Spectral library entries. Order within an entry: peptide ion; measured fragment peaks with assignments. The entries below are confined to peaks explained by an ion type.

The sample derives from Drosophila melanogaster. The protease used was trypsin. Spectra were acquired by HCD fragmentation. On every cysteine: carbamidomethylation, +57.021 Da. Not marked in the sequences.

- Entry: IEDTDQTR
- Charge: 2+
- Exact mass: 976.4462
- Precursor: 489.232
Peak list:
mz=864.372 int=4603 <y7> / mz=846.362 int=1624 <y7-H2O> / mz=735.331 int=9999 <y6> / mz=620.301 int=3437 <y5> /
mz=519.253 int=948 <y4> / mz=404.226 int=2032 <y3> / mz=276.168 int=1059 <y2> / mz=243.135 int=2269 <b2> /
mz=215.140 int=5539 <a2> / mz=175.120 int=1865 <y1>
Confidence in the match: near certain

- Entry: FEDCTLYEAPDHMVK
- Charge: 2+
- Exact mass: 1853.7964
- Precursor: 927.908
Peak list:
mz=1303.640 int=2304 <y11> / mz=1202.591 int=4119 <y10> / mz=1089.507 int=9999 <y9> / mz=908.430 int=1333 <y8-H2O> /
mz=797.401 int=6584 <y7> / mz=748.301 int=1028 <b6-H2O> / mz=726.363 int=7645 <y6> / mz=580.254 int=1152 <internal-PDHMV> /
mz=514.283 int=5257 <y4> / mz=481.188 int=1582 <internal-PDHM> / mz=392.147 int=3478 <b3> / mz=377.223 int=1460 <y3> /
mz=277.120 int=3822 <b2> / mz=249.125 int=4008 <a2> / mz=147.114 int=1713 <y1> / mz=129.103 int=2062 <y1-H2O> /
mz=120.082 int=6021 <imm. F>
Confidence in the match: near certain

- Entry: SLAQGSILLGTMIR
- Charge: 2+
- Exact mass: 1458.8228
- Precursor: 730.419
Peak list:
mz=1060.631 int=4606 <y10> / mz=803.487 int=1868 <y7> / mz=721.411 int=2132 <parent-H2O²⁺> / mz=690.400 int=2281 <y6> /
mz=577.316 int=2917 <y5> / mz=288.205 int=3880 <y2> / mz=201.124 int=2927 <b2> / mz=175.120 int=9999 <y1> /
mz=173.129 int=2162 <a2>
Confidence in the match: near certain

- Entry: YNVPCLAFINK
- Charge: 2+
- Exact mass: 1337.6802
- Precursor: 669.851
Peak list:
mz=1061.585 int=466 <y9> / mz=962.517 int=5707 <y8> / mz=945.492 int=304 <y8-NH3> / mz=865.464 int=825 <y7> /
mz=705.435 int=602 <y6> / mz=702.366 int=821 <internal-PCLAFI> / mz=592.348 int=715 <y5> / mz=589.283 int=1612 <internal-PCLAF> /
mz=521.309 int=938 <y4> / mz=481.762 int=781 <y8²⁺> / mz=442.214 int=1261 <internal-PCLA> / mz=377.182 int=554 <b3> /
mz=374.241 int=403 <y3> / mz=371.176 int=1072 <internal-PCL> / mz=332.198 int=208 <internal-LAF> / mz=278.115 int=9999 <b2> /
mz=261.157 int=910 <y2> / mz=261.088 int=1664 <b2-NH3> / mz=258.092 int=837 <internal-PC> / mz=250.120 int=1051 <a2> /
mz=244.131 int=207 <y2-NH3> / mz=230.097 int=272 <internal-PC-CO> / mz=197.129 int=208 <internal-VP> / mz=169.134 int=246 <internal-VP-CO> /
mz=147.113 int=665 <y1> / mz=136.076 int=5048 <imm. Y> / mz=130.087 int=272 <y1-NH3> / mz=129.103 int=920 <y1-H2O> /
mz=120.082 int=716 <imm. F>
Confidence in the match: near certain

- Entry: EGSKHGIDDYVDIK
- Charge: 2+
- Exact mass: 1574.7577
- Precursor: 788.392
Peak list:
mz=1429.664 int=564 <b13> / mz=1316.579 int=3300 <b12> / mz=1298.570 int=2280 <b12-H2O> / mz=1201.549 int=1055 <b11> /
mz=1183.540 int=918 <b11-H2O> / mz=1174.574 int=2959 <y10> / mz=1156.573 int=621 <y10-H2O> / mz=1102.494 int=802 <b10> /
mz=1084.474 int=494 <b10-H2O> / mz=1037.515 int=5008 <y9> / mz=939.419 int=803 <b9> / mz=921.410 int=594 <b9-H2O> /
mz=867.412 int=806 <y7> / mz=824.397 int=765 <b8> / mz=806.381 int=508 <b8-H2O> / mz=779.384 int=2241 <parent-H2O²⁺> /
mz=752.389 int=603 <y6> / mz=709.367 int=719 <b7> / mz=691.351 int=626 <b7-H2O> / mz=658.795 int=1453 <b12²⁺> /
mz=637.358 int=807 <y5> / mz=587.794 int=736 <y10²⁺> / mz=521.247 int=2354 <b5-H2O> / mz=474.294 int=986 <y4> /
mz=384.188 int=943 <b4-H2O> / mz=375.225 int=2610 <y3> / mz=260.198 int=7269 <y2> / mz=242.187 int=992 <y2-H2O> /
mz=216.135 int=1088 <internal-SK> / mz=198.125 int=539 <internal-SK-H2O> / mz=147.113 int=4298 <y1> / mz=136.076 int=1616 <imm. Y> /
mz=130.087 int=1003 <y1-NH3> / mz=129.103 int=9999 <y1-H2O> / mz=110.072 int=2172 <imm. H>
Confidence in the match: near certain